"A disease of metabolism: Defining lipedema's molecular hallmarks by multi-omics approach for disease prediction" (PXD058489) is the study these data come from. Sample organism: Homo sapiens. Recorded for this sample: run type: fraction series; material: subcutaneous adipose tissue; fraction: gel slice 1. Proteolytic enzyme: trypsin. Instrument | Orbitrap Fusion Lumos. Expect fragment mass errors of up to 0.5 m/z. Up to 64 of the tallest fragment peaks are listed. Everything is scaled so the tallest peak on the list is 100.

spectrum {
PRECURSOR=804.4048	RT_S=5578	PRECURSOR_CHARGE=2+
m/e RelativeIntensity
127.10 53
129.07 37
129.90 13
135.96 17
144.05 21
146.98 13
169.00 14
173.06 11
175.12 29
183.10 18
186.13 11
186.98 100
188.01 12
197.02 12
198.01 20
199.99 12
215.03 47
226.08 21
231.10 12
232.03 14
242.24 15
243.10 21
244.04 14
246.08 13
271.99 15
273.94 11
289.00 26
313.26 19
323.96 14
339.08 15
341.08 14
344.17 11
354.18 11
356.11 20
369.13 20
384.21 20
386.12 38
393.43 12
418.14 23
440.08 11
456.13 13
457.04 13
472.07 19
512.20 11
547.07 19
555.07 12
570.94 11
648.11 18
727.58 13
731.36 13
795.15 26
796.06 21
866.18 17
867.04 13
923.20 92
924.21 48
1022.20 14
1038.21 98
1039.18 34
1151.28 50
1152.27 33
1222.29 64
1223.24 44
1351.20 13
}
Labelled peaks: y1 175.12, a2 186.98, b2-H2O 197.02, b2 215.03, y2-NH3 271.99, y2 289.00, b3-NH3 369.13, b3 386.12, y3 418.14, b4-NH3 440.08, b4 457.04, y4 547.07, y5 648.11, y7 866.18, y8 923.20, y8 13C 924.21, y9 1038.21, y9 13C 1039.18, y10 1151.28, y10 13C 1152.27, y11 1222.29, y11 13C 1223.24
Rank 1: TIK[+43.0058]ALDGAFTEENR
Match confidence: 90%
Lower-ranked matches: none in contention
Modified residues: carbamylation on K3
Formula: C68H110N20O25
Calculated mass: 1606.7951 Da
Error: -0.0 ppm
Bond coverage: 11 of 13
Order taken from the database: T1-I2, A8-F9